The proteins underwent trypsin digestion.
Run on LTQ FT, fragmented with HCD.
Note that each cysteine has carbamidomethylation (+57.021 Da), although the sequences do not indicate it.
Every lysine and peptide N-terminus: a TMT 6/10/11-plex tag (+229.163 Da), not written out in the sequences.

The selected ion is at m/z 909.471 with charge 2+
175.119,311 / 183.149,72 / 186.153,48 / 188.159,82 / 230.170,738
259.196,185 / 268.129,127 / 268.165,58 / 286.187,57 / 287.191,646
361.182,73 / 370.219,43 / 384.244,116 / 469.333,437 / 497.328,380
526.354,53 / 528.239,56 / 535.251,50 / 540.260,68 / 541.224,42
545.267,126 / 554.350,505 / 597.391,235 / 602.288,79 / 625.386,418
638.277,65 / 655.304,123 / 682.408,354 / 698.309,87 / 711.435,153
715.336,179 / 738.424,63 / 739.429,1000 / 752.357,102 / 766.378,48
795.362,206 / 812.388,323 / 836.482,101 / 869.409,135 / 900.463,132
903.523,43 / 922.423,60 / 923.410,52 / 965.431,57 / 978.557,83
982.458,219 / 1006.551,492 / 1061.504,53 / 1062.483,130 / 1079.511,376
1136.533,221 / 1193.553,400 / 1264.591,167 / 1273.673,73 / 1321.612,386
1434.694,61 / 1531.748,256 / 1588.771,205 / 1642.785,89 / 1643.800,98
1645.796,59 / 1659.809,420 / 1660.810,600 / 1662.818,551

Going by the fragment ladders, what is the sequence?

For precursor m/z 909.471 and charge 2+: neutral mass 1816.927 Da.

The y series goes from the C-terminus, and its starting value is water plus a proton (19.018):
y1 175.119: +156.101 = R
y ion 361.182: +186.063 = tentatively W, or A + D, or E + G, order unknown
y ion 545.267: +184.085 = tentatively P + S, order unknown
y ion 602.288: +57.021 = G
y ion 715.336: +113.048 = P(+15.99)
y ion 812.388: +97.052 = P
y ion 869.409: +57.021 = G
y ion 982.458: +113.049 = P(+15.99)
y ion 1079.511: +97.053 = P
y ion 1136.533: +57.022 = G
y ion 1193.553: +57.020 = G
y ion 1264.591: +71.038 = A
y ion 1321.612: +57.021 = G
y ion 1434.694: +113.082 = L/I
y ion 1531.748: +97.054 = P
Delta mass, final y ion to intact peptide (MH+): 286.19 = G with the terminal +229.16

Series: b; read from: N-terminus; start: a proton (1.007):
b1 287.191: +286.184 = G with the terminal +229.16
b2 384.244: +97.053 = P
b3 497.328: +113.084 = L/I
b4 554.350: +57.022 = G
b5 625.386: +71.036 = A
b6 682.408: +57.022 = G
b7 739.429: +57.021 = G
b8 836.482: +97.053 = P
b ion 1006.551: +170.069 = a gap, not read here
b ion 1273.673: +267.122 = a gap, not read here

Result: GPLGAGGPP(+15.99)GPP(+15.99)G<184.085><186.063>R, incomplete where a mass is shown. L stands for leucine or isoleucine, which have the same mass.

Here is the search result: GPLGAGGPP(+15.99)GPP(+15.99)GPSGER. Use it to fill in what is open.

184.085 = PS (calculated 184.085)
186.063 = GE (calculated 186.064)
Its calculated mass is 1816.927 Da, and the precursor gives 1816.927.

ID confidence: 90%
Assigned peaks: 175.119 y1; 230.170 intact tag; 259.196 a1; 268.129 internal-GPP(+15.99); 268.165 internal-PLG; 287.191 b1; 361.182 y3; 384.244 b2; 469.333 a3; 497.328 b3; 526.354 a4; 528.239 y5-NH3; 535.251 internal-PP(+15.99)GPP(+15.99)G; 540.260 y11(2+); 541.224 internal-P(+15.99)GPSGE; 545.267 y5; 554.350 b4; 597.391 a5; 602.288 y6; 625.386 b5; 682.408 b6; 698.309 y7-NH3; 711.435 a7; 715.336 y7; 739.429 b7; 766.378 y17(2+); 795.362 y8-NH3; 812.388 y8; 836.482 b8; 869.409 y9; 900.463 parent-H2O(2+); 965.431 y10-NH3; 978.557 a10; 982.458 y10; 1006.551 b10; 1061.504 y11-H2O; 1062.483 y11-NH3; 1079.511 y11; 1136.533 y12; 1193.553 y13; 1264.591 y14; 1273.673 b13; 1321.612 y15; 1434.694 y16; 1531.748 y17